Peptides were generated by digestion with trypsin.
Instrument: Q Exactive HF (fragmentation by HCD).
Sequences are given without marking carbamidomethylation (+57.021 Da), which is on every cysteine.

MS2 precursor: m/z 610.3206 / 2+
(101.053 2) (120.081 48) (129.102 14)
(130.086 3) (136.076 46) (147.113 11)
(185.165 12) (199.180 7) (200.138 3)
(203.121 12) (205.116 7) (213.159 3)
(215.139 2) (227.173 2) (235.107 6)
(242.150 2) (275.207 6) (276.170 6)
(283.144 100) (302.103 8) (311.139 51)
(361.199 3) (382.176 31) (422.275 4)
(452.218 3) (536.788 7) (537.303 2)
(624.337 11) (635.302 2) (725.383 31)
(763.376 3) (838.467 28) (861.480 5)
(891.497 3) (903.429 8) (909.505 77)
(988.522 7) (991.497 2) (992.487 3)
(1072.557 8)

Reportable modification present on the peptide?
No modifications to list.

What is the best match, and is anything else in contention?
FYALTSDFKK - 0.99

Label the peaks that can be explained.
a2 283.144, y8 909.505, b2 311.139, immonium F 120.081, immonium Y 136.076, y6 725.383, b3 382.176, y7 838.467, y1-H2O 129.102, y5 624.337, y1 147.113, y9 1072.557, y9++ 536.788, internal FK 276.170, y2 275.207, internal YA 235.107, y3 422.275, y1-NH3 130.086, y8-H2O 891.497, y4 537.303, internal LT 215.139